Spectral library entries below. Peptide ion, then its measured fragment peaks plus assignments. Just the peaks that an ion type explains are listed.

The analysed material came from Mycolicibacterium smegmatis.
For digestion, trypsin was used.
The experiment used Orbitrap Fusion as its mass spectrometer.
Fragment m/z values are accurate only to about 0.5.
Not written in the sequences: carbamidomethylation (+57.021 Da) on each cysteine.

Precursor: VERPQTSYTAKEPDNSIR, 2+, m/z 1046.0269
'157.08' '3' "y(1)-H2O"
'175.19' '34' "y(1)"
'385.32' '38' "b(3)"
'386.21' '6' "b(3) isotope"
'471.32' '4' "y(4)-H2O"
'472.38' '9' "y(4)-NH3"
'489.30' '100' "y(4)"
'490.31' '20' "y(4) isotope"
'684.33' '5' "y(6)-NH3"
'701.34' '49' "y(6)"
'702.32' '19' "y(6) isotope"
'830.48' '8' "y(7)"
'854.17' '10' "y(15)++"
'932.26' '57' "y(16)++"
'958.59' '4' "y(8)"
'961.53' '4' "b(8)"
'1037.47' '92' "parent-H2O++"
'1130.53' '5' "y(10)"
'1133.55' '4' "b(10)"
'1261.65' '8' "b(11)"
'1262.79' '5' "b(11) isotope"
'1373.78' '7' "b(12)-NH3"
'1380.69' '5' "y(12)"
'1390.74' '17' "b(12)"
'1391.82' '17' "b(12) isotope"
Posterior probability: 99%

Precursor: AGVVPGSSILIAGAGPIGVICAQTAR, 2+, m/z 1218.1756
'129.12' '45' "b(2)"
'175.19' '47' "y(1)"
'200.20' '30' "a(3)"
'228.18' '100' "b(3)"
'246.10' '28' "y(2)"
'299.27' '35' "a(4)"
'327.22' '22' "b(4)"
'329.18' '27' "y(3)-H2O"
'396.25' '24' "a(5)"
'424.22' '48' "b(5)"
'475.32' '23' "y(4)"
'540.35' '20' "a(7)"
'655.31' '27' "b(8)"
'706.34' '23' "y(6)"
'975.57' '27' "y(9)"
'976.54' '28' "b(11)-H2O"
'1185.54' '45' "y(11)"
'1186.71' '38' "y(11) isotope"
'1242.67' '66' "y(12)"
'1243.71' '60' "y(12) isotope"
'1313.72' '23' "y(13)"
'1370.81' '52' "y(14)"
'1371.74' '42' "y(14) isotope"
'1441.70' '23' "y(15)"
'1442.82' '34' "b(17)-H2O"
Posterior probability: 99%

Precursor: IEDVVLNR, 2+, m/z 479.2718
'157.11' '13' "y(1)-H2O"
'175.10' '43' "y(1)"
'215.15' '77' "a(2)"
'243.15' '36' "b(2)"
'272.16' '21' "y(2)-NH3"
'289.18' '8' "y(2)"
'358.17' '22' "b(3)"
'385.23' '9' "y(3)-NH3"
'402.26' '27' "y(3)"
'501.33' '38' "y(4)"
'502.29' '8' "y(4) isotope"
'600.42' '37' "y(5)"
'601.30' '7' "y(5) isotope"
'715.45' '100' "y(6)"
'716.42' '27' "y(6) isotope"
'826.49' '11' "y(7)-H2O"
'844.52' '47' "y(7)"
'845.48' '17' "y(7) isotope"
Posterior probability: 99%